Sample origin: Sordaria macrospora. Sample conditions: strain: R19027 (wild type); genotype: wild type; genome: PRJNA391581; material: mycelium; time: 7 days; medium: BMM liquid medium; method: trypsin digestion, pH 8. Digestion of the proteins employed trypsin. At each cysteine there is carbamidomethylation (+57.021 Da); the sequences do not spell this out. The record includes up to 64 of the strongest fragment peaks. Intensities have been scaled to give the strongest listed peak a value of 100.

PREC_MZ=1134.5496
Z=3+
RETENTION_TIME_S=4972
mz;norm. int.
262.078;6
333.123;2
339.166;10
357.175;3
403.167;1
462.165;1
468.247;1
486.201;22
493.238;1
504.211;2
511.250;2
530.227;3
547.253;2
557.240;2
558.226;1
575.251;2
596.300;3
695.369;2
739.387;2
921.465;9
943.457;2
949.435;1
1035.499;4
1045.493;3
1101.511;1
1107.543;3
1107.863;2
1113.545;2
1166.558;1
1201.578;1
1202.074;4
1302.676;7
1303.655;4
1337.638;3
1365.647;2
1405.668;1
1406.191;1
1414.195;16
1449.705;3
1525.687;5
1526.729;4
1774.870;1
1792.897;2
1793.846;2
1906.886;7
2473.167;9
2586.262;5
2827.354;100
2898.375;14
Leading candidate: ELNM(ox)APGSLAAEIWEEARDPAVNPEVQYSAK
ID confidence: 0.90
Mods: oxidation on M4 | Mass error: +0.7 ppm | Share of listed intensity explained: 79% | Backbone bonds with an ion: 13 of 30 | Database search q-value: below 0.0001 | Taxon: Sordaria macrospora | Precursor neutral mass: 3400.627 Da | Residues the ladder does not order: E1-N3, G7-S8, A11-D19, P20-V22, P24-E25, Y28-K31
What each peak is:
int NM(ox)A 333.123
b(3)-H2O 339.166
b(3) 357.175
y(4) 468.247
b(4)-H2O 486.201
b(4) 504.211
b(5)-CH4SO 511.250
a(5) 547.253
b(5)-H2O 557.240
b(5)-NH3 558.226
b(5) 575.251
y(5) 596.300
y(6) 695.369
y(8) 921.465
y(17)-NH3++ 943.457
y(9) 1035.499
y(21)++ 1201.578
y(12) 1302.676
y(25)++ 1365.647
y(26)-NH3++ 1405.668
y(26)++ 1414.195
y(27)++ 1449.705
y(22) 2473.167
y(23) 2586.262
y(26) 2827.354
y(27) 2898.375